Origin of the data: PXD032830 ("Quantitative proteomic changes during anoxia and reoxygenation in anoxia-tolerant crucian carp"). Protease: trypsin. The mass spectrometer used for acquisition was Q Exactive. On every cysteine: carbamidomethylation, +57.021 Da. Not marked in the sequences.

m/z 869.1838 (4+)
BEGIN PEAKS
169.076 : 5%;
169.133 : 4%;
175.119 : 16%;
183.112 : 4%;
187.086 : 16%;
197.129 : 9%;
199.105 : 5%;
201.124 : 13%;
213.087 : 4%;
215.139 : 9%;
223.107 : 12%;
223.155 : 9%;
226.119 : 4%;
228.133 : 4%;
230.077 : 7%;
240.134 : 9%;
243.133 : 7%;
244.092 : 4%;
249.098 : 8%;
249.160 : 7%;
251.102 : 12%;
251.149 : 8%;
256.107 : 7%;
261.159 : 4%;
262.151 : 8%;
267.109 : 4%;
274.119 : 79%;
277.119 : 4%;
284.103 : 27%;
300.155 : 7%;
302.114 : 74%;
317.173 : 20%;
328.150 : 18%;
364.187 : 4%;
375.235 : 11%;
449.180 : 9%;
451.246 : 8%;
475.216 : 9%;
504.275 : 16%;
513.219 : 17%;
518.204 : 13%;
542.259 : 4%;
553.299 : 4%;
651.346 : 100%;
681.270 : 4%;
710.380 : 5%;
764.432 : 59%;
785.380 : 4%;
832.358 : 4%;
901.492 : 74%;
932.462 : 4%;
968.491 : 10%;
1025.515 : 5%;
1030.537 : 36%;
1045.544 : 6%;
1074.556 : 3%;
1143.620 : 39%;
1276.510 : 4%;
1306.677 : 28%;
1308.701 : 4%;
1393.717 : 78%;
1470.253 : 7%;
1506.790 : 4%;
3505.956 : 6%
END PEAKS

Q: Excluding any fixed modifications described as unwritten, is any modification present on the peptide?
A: No, there is none to report.

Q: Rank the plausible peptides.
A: DWFSYLEKNDKLAQDNLSYIEHIFEISR
Confidence: very high
Not ruled out: none found

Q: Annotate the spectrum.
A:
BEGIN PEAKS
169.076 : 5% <n/a>;
169.133 : 4% <n/a>;
175.119 : 16% <y1>;
183.112 : 4% <LS-H2O internal>;
187.086 : 16% <n/a>;
197.129 : 9% <n/a>;
199.105 : 5% <n/a>;
201.124 : 13% <LS internal>;
213.087 : 4% <n/a>;
215.139 : 9% <LE-CO internal>;
223.107 : 12% <SY-CO internal>;
223.155 : 9% <HI-CO internal>;
226.119 : 4% <n/a>;
228.133 : 4% <NL internal>;
230.077 : 7% <ND internal>;
240.134 : 9% <n/a>;
243.133 : 7% <LE internal>;
244.092 : 4% <QD internal>;
249.098 : 8% <EH-H2O internal>;
249.160 : 7% <n/a>;
251.102 : 12% <SY internal>;
251.149 : 8% <HI internal>;
256.107 : 7% <n/a>;
261.159 : 4% <IF internal>;
262.151 : 8% <y2>;
267.109 : 4% <EH internal>;
274.119 : 79% <a2>;
277.119 : 4% <FE internal>;
284.103 : 27% <b2-H2O>;
300.155 : 7% <n/a>;
302.114 : 74% <b2>;
317.173 : 20% <y5-H2O++>;
328.150 : 18% <n/a>;
364.187 : 4% <SYL internal>;
375.235 : 11% <y3>;
449.180 : 9% <b3>;
451.246 : 8% <y7++>;
475.216 : 9% <n/a>;
504.275 : 16% <y4>;
513.219 : 17% <n/a>;
518.204 : 13% <b4-H2O>;
542.259 : 4% <n/a>;
553.299 : 4% <n/a>;
651.346 : 100% <y5>;
681.270 : 4% <b5-H2O>;
710.380 : 5% <n/a>;
764.432 : 59% <y6>;
785.380 : 4% <n/a>;
832.358 : 4% <n/a>;
901.492 : 74% <y7>;
932.462 : 4% <y15++>;
968.491 : 10% <n/a>;
1025.515 : 5% <n/a>;
1030.537 : 36% <y8>;
1045.544 : 6% <n/a>;
1074.556 : 3% <n/a>;
1143.620 : 39% <y9>;
1276.510 : 4% <n/a>;
1306.677 : 28% <y10>;
1308.701 : 4% <n/a>;
1393.717 : 78% <y11>;
1470.253 : 7% <n/a>;
1506.790 : 4% <y12>;
3505.956 : 6% <n/a>
END PEAKS

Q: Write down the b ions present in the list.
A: b2 and b3.